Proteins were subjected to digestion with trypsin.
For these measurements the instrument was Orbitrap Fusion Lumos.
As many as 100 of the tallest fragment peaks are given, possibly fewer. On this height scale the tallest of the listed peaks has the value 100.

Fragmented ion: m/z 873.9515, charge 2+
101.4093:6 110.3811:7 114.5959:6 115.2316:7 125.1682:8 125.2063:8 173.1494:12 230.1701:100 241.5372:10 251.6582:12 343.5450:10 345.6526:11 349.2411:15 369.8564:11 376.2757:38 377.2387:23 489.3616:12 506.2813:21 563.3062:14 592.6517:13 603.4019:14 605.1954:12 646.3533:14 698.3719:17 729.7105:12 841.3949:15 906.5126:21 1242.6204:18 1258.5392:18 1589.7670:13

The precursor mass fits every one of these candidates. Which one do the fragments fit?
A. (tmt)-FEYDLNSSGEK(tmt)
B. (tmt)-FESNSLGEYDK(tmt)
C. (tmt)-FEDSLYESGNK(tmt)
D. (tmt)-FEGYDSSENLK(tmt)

(tmt)-FEGYDSSENLK(tmt) (D). Looking at matched b and y ions, we get 3 for A, 3 for B, 3 for C and 9 for D.

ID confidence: 99%
Annotated peaks:
230.1701: intact tag
349.2411: a1
376.2757: y1
377.2387: b1
489.3616: y2
506.2813: b2
563.3062: b3
603.4019: y3
841.3949: b5
906.5126: y6
1258.5392: b9